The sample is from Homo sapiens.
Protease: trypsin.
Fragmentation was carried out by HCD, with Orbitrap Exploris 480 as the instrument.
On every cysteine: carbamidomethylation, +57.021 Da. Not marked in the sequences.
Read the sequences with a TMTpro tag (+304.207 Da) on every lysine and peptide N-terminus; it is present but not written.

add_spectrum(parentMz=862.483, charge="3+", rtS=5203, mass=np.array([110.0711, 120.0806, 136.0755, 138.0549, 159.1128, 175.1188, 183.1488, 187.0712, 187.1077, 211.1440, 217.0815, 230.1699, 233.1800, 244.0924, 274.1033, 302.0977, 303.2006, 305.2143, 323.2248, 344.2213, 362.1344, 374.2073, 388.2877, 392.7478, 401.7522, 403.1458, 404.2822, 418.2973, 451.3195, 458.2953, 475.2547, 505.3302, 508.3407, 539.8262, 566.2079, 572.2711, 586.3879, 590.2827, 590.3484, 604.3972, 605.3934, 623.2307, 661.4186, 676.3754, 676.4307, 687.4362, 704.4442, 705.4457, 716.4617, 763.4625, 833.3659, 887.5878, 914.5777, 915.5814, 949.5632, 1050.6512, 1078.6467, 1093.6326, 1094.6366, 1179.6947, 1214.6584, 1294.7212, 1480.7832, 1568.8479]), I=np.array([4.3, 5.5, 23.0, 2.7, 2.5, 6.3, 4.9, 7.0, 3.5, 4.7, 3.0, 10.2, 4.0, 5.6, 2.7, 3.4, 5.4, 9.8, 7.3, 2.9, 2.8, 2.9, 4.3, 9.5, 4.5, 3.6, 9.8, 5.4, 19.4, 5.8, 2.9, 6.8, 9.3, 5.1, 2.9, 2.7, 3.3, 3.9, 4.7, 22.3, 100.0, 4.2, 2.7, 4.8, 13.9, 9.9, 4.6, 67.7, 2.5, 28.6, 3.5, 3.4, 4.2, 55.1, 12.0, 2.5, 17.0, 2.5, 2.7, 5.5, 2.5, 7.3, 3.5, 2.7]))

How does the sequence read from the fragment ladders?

For the precursor at m/z 862.483 in charge state 3+, the neutral mass is 2584.427 Da.

y-ion ladder, read starting at the C-terminus, from H2O plus a proton (19.018):
y1 451.3195: +432.3017 = K(+304.21)
y2 508.3407: +57.0212 = G
y3 605.3934: +97.0527 = P
y4 676.4307: +71.0373 = A
y5 763.4625: +87.0318 = S
y7 949.5632: +186.1007 = a gap that may be S + V (this step gives no order)
Going from the last y ion to the whole peptide (MH+): 1635.87 = a gap (residues unknown)

We read the b series from the N-terminus, starting from a proton (1.007):
b1 404.2822: +403.2749 = V with the terminal +304.21
b2 505.3302: +101.0480 = T
b3 604.3972: +99.0670 = V
b4 705.4457: +101.0485 = T
b6 915.5814: +210.1357 = a gap that may be L/I + P (this step gives no order)
b7 1078.6467: +163.0653 = Y
b8 1179.6947: +101.0480 = T
b9 1294.7212: +115.0265 = D
b ion 1480.7832: +186.0620 = a gap that may be W, or A + D, or E + G (this step gives no order)

From b 1480.7832, y 949.5632 and the neutral mass: 156.10 = a gap that may be R, or G + V (this step gives no order)

These steps get as far as VTVT(210.1357 Da)YTD(186.0620 Da)(156.10 Da)(186.1007 Da)SAPGK, leaving the gaps open.

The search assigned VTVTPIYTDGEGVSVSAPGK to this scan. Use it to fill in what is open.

210.1357: PI, 210.137 by calculation
186.0620: GE, 186.064 by calculation
156.10: GV, 156.090 by calculation
186.1007: SV, 186.100 by calculation
The whole peptide comes to 2584.425 Da, against 2584.427 measured.

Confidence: 99%
Interpreted peaks: 136.0755 is Y immonium | 159.1128 is internal VS-CO | 183.1488 is internal PI-CO | 187.0712 is internal GE | 187.1077 is internal VS | 211.1440 is internal PI | 217.0815 is internal TD | 244.0924 is internal GEG | 274.1033 is internal TDG | 302.0977 is internal DGE | 303.2006 is y3++ | 305.2143 is whole tag | 374.2073 is internal PIY | 403.1458 is internal TDGE | 404.2822 is b1 | 451.3195 is y1 | 475.2547 is internal TPIY | 505.3302 is b2 | 508.3407 is y2 | 586.3879 is b3-H2O | 590.2827 is internal PIYTD | 604.3972 is b3 | 605.3934 is y3 | 676.4307 is y4 | 687.4362 is b4-H2O | 705.4457 is b4 | 763.4625 is y5 | 887.5878 is a6 | 915.5814 is b6 | 949.5632 is y7 | 1050.6512 is a7 | 1078.6467 is b7 | 1179.6947 is b8 | 1294.7212 is b9 | 1480.7832 is b11